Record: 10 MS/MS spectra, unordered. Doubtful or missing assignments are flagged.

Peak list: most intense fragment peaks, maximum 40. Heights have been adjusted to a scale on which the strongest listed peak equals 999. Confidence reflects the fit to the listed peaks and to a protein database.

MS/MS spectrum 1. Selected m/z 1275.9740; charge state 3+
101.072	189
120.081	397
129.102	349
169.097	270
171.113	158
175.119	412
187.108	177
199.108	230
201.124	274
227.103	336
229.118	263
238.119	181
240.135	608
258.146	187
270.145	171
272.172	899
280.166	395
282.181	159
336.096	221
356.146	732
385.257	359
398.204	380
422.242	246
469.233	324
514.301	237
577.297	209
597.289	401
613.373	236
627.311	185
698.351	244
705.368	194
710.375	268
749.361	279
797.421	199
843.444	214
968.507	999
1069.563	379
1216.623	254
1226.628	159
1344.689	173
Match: no reliable match

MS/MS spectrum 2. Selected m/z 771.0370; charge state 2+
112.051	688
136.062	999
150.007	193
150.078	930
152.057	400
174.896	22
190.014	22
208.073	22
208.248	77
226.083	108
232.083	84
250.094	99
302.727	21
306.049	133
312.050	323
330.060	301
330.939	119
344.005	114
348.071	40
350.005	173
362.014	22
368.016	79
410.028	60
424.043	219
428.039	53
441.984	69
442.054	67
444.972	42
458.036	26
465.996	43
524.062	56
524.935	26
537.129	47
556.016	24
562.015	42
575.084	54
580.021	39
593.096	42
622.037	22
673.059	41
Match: none found

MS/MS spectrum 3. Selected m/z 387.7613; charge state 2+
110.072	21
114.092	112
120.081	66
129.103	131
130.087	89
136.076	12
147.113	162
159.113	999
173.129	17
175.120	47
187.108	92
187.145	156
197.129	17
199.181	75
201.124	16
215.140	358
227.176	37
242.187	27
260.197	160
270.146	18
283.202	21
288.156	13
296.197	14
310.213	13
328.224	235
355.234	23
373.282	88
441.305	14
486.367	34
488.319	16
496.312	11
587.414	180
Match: no peptide assigned

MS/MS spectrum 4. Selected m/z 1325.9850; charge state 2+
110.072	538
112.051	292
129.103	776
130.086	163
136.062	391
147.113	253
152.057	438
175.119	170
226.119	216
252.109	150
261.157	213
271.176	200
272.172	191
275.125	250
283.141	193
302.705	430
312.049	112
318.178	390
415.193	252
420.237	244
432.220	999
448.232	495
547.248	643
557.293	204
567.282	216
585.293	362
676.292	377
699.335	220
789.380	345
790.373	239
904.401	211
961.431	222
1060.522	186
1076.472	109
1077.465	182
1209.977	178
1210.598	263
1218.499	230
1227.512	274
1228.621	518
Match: unassigned

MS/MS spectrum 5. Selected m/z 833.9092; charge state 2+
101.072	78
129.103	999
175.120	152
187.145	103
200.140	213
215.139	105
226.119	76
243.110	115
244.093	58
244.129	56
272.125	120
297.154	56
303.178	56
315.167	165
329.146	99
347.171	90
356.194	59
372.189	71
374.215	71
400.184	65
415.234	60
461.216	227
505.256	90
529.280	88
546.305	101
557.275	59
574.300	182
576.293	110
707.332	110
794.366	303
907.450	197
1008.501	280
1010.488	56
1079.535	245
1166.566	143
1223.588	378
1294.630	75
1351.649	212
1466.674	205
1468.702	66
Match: AKDGAGSATLSMAMAGAR isolated at M+1 (0.90)
Modifications: none
Monoisotopic mass: 1664.7974 Da
Peak assignments:
175.120 y1
303.178 y3
374.215 y4
505.256 y5
576.293 y6
707.332 y7
794.366 y8
907.450 y9
1008.501 y10
1079.535 y11
1166.566 y12
1223.588 y13
1294.630 y14
1351.649 y15
1466.674 y16
200.140 b2
315.167 b3
372.189 b4
297.154 b3-H2O
187.145 internal-TL-CO
215.139 internal-TL
244.093 internal-DGA
244.129 internal-KD

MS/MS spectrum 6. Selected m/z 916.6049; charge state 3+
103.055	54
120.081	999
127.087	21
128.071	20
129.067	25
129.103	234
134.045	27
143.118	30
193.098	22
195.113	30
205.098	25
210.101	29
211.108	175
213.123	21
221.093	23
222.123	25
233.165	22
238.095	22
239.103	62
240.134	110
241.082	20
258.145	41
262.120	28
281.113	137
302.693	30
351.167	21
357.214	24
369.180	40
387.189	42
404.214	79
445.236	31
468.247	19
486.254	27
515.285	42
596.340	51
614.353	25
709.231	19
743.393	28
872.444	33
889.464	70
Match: none found

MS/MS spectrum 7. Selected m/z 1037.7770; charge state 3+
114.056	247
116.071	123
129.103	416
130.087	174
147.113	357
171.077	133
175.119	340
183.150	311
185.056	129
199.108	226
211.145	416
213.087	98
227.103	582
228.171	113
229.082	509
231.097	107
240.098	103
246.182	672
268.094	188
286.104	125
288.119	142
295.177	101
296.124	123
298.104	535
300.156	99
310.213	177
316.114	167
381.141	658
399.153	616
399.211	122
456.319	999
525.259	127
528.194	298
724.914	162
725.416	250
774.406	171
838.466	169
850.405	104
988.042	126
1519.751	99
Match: none found

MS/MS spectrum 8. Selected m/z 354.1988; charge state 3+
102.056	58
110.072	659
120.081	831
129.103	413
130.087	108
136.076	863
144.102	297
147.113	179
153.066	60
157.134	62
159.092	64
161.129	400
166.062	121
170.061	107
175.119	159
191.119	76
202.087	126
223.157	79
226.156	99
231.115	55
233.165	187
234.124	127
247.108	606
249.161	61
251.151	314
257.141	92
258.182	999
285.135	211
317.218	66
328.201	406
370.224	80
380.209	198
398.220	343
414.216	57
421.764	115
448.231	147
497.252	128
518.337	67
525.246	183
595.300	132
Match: unassigned

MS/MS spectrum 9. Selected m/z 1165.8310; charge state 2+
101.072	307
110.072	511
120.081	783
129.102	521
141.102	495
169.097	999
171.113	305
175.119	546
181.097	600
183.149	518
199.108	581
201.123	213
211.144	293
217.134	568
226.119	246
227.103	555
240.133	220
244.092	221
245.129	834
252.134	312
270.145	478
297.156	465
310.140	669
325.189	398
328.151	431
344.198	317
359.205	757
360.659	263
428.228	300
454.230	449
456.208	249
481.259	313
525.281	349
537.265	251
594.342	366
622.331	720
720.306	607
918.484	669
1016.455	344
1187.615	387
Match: no confident match

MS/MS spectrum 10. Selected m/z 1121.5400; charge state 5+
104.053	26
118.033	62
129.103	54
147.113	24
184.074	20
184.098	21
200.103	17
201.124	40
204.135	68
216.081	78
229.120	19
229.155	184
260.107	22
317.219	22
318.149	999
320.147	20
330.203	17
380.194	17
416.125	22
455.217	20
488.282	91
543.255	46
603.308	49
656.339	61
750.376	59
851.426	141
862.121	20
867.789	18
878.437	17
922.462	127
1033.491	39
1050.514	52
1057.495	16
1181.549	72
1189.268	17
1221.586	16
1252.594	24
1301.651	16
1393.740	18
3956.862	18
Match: no confident match

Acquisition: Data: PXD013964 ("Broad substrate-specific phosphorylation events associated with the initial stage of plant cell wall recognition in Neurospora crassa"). Sampled organism(s): Neurospora crassa. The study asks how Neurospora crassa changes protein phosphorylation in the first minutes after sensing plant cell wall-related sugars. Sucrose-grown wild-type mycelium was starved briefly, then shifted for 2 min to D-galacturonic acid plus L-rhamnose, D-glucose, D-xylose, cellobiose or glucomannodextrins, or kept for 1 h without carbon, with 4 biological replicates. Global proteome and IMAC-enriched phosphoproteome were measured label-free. The digesting enzyme was trypsin. Instrument: Q Exactive.